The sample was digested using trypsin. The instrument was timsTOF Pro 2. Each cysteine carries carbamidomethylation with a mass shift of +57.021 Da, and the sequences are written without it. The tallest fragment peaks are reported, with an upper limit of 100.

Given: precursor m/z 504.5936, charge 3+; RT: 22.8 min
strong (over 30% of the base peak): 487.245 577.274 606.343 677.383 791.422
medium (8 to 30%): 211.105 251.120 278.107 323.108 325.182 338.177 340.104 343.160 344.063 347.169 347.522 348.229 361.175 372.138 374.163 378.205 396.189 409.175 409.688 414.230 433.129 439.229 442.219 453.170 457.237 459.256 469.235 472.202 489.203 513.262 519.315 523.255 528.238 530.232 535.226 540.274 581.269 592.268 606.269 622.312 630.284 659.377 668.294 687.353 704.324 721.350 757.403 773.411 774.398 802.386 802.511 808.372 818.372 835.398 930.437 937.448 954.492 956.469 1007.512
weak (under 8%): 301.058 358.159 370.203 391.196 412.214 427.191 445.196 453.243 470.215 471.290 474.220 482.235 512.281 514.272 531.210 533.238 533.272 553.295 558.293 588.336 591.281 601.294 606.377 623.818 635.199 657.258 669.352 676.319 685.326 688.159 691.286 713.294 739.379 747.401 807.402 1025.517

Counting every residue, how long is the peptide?
It has 15 residues.

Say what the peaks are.
mz,ion
519.315,y5
606.343,y6
677.383,y7
791.422,y8
954.492,y9
1025.517,y10
513.262,y10^2
374.163,b4
487.245,b5
558.293,b6
721.350,b7
835.398,b8
588.336,y6-18
659.377,y7-18
773.411,y8-18
774.398,y8-17
937.448,y9-17
1007.512,y10-18
469.235,b5-18
470.215,b5-17
540.274,b6-18
704.324,b7-17
818.372,b8-17
459.256,a5
807.402,a8

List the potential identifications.
TSANIAYNASTATVK
Conf.: firm

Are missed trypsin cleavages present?
Missed sites: 0.

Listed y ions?
y5, y6, y7, y8, y9 and y10.

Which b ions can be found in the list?
b4, b5, b6, b7 and b8.